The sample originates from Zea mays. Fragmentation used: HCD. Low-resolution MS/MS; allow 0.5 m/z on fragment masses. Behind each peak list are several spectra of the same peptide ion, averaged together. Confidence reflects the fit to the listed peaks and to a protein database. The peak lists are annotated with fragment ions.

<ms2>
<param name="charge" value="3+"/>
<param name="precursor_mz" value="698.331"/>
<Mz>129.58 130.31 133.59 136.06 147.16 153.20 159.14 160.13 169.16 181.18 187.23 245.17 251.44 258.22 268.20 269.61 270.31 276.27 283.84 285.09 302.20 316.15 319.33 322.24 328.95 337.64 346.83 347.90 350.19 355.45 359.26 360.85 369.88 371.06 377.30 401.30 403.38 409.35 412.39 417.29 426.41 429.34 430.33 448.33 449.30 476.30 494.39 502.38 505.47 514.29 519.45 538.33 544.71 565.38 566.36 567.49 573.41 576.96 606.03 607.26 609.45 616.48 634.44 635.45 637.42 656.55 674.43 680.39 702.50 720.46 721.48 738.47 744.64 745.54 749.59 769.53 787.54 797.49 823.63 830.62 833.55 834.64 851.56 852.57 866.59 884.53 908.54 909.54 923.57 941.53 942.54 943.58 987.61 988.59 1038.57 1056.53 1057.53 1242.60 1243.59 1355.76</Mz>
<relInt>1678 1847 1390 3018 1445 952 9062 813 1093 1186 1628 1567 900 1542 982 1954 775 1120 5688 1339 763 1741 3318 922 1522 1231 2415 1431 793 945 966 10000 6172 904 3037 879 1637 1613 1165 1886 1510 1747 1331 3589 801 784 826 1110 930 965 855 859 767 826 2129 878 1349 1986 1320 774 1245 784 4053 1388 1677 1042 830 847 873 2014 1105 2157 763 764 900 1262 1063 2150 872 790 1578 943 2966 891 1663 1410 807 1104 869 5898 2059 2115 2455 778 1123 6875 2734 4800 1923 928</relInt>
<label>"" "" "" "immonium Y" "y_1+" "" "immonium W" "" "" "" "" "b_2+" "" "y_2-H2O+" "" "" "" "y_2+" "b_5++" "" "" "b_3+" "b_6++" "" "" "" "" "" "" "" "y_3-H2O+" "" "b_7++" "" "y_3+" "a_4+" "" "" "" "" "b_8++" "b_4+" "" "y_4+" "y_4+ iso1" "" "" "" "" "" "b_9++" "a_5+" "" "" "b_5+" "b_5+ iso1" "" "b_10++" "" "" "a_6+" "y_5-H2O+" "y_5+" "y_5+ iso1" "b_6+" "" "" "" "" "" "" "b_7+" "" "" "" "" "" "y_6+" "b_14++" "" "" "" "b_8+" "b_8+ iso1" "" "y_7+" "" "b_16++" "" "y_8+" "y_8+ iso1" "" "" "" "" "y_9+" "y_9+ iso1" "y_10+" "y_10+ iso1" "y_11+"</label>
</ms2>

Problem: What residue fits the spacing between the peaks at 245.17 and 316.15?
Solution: Observed difference: 70.98. Matching residue: alanine (A). Residue mass: 71.04.

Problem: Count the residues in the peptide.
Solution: 18 residues long.

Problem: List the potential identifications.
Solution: PM[Oxidation]ALHATLWDGSYWATEK - 99%

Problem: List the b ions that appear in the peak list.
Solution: b2, b3, b4, b5, b6, b7, b8, b9, b10, b14 and b16.